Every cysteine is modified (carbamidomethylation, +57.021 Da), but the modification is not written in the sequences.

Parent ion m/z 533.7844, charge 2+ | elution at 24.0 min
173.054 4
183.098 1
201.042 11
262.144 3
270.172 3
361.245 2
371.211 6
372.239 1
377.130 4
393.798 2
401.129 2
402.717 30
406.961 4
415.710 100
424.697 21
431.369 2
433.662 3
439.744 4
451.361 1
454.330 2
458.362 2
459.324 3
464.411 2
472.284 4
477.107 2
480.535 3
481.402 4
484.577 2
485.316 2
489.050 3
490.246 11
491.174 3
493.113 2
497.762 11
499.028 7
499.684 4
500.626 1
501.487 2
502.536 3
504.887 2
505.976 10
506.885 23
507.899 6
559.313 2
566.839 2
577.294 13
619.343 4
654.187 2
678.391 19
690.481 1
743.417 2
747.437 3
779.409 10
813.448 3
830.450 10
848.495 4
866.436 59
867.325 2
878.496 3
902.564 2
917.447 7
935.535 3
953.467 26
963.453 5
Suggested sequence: ISSTTSELTK [99%]
PTMs: none; Theoretical neutral mass: 1065.5554 Da; Precursor mass error: -1.1 ppm; Cleavages seen: 6 of 9; From protein: Golgin B1 (Golgb1, G3V6A8)
Peak identities:
- 866.436: y8
- 953.467: y9
- 577.294: b6
- 490.246: b5
- 779.409: y7
- 472.284: y4-H2O
- 361.245: y3
- 559.313: y5-H2O

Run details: organism=Rattus norvegicus. Experimental condition: material: brain membranes; extract: affinity purified protein complexes, in-gel tryptic digest. The digest was prepared with trypsin. The instrument in this experiment was LTQ Orbitrap Elite.